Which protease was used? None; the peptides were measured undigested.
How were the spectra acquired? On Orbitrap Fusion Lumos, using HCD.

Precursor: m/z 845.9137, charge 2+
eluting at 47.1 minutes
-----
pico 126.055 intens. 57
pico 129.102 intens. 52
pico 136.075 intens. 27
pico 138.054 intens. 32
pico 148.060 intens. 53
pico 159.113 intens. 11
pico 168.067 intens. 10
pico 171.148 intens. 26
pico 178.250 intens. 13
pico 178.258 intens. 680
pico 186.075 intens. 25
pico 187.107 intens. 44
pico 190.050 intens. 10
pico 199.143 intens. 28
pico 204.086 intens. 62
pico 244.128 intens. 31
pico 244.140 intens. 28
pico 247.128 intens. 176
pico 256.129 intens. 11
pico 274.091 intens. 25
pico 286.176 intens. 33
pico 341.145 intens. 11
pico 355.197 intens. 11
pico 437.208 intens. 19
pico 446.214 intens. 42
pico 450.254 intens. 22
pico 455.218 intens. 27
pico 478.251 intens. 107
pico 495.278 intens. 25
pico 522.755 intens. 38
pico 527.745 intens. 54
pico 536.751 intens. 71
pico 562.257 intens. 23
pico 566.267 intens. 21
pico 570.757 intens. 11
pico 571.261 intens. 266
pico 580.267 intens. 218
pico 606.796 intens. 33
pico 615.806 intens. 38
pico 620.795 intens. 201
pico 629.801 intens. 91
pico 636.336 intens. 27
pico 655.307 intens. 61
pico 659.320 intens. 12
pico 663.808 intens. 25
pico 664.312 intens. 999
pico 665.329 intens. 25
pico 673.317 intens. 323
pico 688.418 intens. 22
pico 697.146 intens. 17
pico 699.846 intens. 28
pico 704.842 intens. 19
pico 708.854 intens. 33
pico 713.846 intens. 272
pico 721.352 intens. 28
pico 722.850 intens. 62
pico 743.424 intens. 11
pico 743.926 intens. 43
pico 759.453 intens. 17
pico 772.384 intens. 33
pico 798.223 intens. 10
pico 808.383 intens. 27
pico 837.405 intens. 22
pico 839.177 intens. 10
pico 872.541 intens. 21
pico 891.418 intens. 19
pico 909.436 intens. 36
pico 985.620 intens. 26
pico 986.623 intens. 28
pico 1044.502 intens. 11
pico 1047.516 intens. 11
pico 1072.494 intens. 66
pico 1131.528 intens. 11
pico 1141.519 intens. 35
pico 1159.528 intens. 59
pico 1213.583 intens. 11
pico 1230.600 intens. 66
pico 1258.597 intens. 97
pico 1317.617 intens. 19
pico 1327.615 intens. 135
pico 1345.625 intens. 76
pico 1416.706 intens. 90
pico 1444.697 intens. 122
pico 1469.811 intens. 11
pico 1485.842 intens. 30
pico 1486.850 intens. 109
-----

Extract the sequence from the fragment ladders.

The precursor is at m/z 845.9137, its charge is 2+, and its neutral mass is 1689.813 Da.

y ladder as read from the C-terminus, with water plus a proton (19.018) as the base:
y1 148.060: +129.042 = E
y2 247.128: +99.068 = V
y 1213.583: +966.455 = an open gap
Difference between MH+ and the last y ion: 477.24 = an open gap

b series (read from the N-terminus; start 1.007, a proton):
b2 244.140: +243.133 = a gap consistent with D + K, or R + S
b4 478.251: +234.111 = a gap consistent with A + Y, or F + S, or H + P
b6 721.352: +243.101 = a gap consistent with D + Q, or E + N, or G + W
b7 808.383: +87.031 = S
b8 909.436: +101.053 = T
b9 1072.494: +163.058 = Y
b10 1159.528: +87.034 = S
b11 1258.597: +99.069 = V
b12 1345.625: +87.028 = S
b13 1444.697: +99.072 = V
MH+ minus water minus the last b ion: 228.11 = a gap consistent with D + L/I, or E + V, or M + P

That gives [243.133][234.111][243.101]STYSVSVVE; these steps do not settle the rest.

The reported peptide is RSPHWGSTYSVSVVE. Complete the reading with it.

- RS: calculated 243.133, observed 243.133
- PH: calculated 234.112, observed 234.111
- WG: calculated 243.101, observed 243.101
The whole peptide comes to 1689.811 Da, against 1689.813 measured.

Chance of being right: 99%
Annotation: Y immonium (136.075), y1 (148.060), int. SV-28 (159.113), int. VV-28 (171.148), int. SV (187.107), int. VV (199.143), b2 (244.140), y2 (247.128), int. VSV (286.176), b8-18^2+ (446.214), a4 (450.254), b8^2+ (455.218), b4 (478.251), b9-18^2+ (527.745), b9^2+ (536.751), b10-18^2+ (571.261), b10^2+ (580.267), b11-18^2+ (620.795), b11^2+ (629.801), b12-18^2+ (664.312), b12^2+ (673.317), b13-18^2+ (713.846), b6 (721.352), b13^2+ (722.850), b14^2+ (772.384), b7 (808.383), precursor-17^2+ (837.405), b8-18 (891.418), b8 (909.436), a9 (1044.502), b9 (1072.494), a10 (1131.528), b10-18 (1141.519), b10 (1159.528), y11 (1213.583), a11 (1230.600), b11 (1258.597), b12-18 (1327.615), b12 (1345.625), a13 (1416.706), b13 (1444.697)